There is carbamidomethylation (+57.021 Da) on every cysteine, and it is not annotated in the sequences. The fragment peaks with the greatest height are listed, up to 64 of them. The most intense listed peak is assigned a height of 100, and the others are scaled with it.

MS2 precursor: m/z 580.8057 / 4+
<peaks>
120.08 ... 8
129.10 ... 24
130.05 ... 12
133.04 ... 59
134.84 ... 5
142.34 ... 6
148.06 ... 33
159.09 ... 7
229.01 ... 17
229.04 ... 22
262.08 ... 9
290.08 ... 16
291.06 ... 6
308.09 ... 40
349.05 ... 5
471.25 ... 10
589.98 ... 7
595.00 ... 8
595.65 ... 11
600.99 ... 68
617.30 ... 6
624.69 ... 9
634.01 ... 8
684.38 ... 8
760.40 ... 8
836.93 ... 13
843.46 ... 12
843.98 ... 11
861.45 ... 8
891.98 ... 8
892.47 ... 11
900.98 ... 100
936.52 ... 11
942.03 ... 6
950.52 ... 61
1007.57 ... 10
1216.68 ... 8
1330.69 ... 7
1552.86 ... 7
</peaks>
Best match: KDNINVKQTFERLVDVICE (0.90)
PTMs: only the fixed ones
Theoretical neutral mass: 2319.1893 Da
Mass error: +1.9 ppm
Explained intensity: 66%
Backbone bonds with an ion: 7 of 18
Source protein: Ras-related protein Rab-3A (RAB3A, P20336)
Residues: 167-185
Precursor neutral mass: 2319.194 Da
Assigned peaks: [(148.06, "y1"), (308.09, "y2"), (471.25, "b4"), (684.38, "b6"), (843.46, "b14²⁺"), (900.98, "b15²⁺"), (600.99, "b15³⁺"), (950.52, "b16²⁺"), (634.01, "b16³⁺"), (130.05, "y1-H2O"), (290.08, "y2-H2O"), (891.98, "b15-H2O²⁺"), (892.47, "b15-NH3²⁺"), (120.08, "imm. F"), (133.04, "imm. C(cam)")]

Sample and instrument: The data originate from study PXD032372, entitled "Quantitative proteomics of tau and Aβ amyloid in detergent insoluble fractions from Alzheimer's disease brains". The origin of the sample is Homo sapiens. The sample: material: frontal cortex; clinical group: Alzheimer's disease. enzyme=Lys-N. Measured on Orbitrap Eclipse (HCD).